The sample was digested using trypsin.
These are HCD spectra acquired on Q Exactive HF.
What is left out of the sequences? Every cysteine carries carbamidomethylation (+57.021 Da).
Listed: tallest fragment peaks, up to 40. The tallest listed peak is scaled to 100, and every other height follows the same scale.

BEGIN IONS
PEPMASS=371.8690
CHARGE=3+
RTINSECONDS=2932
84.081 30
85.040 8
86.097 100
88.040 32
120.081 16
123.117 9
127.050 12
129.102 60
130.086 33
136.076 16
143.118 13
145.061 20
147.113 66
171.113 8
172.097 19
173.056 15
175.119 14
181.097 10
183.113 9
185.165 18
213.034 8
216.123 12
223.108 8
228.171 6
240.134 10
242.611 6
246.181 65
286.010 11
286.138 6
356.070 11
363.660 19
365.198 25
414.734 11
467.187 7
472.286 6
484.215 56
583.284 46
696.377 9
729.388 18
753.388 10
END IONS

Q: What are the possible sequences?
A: DGLVPRDDVK (99%)

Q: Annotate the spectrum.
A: y1 (147.11), y2 (246.18), y6 (729.39), y6 2+ (365.20), y7 2+ (414.73), b2 (173.06), b3 (286.14), b7 (753.39), y1-H2O (129.10), y1-NH3 (130.09), y2-H2O (228.17), a1 (88.04), a2 (145.06), int GL-CO (143.12), int GL (171.11), int PRDD (484.22), int PRDDV (583.28), immonium K-NH3 (84.08), immonium L/I (86.10)

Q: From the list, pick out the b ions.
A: b2, b3 and b7.

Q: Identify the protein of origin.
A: Small ribosomal subunit protein eS21 (rps-21, P49197, Caenorhabditis elegans), residues 77 to 86.

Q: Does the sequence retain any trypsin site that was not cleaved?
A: The enzyme failed to cut after R6, giving a count of 1.

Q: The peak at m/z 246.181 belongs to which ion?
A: m/z 246.181 is identified as y2, representing the last 2 residues (VK), charge 1+.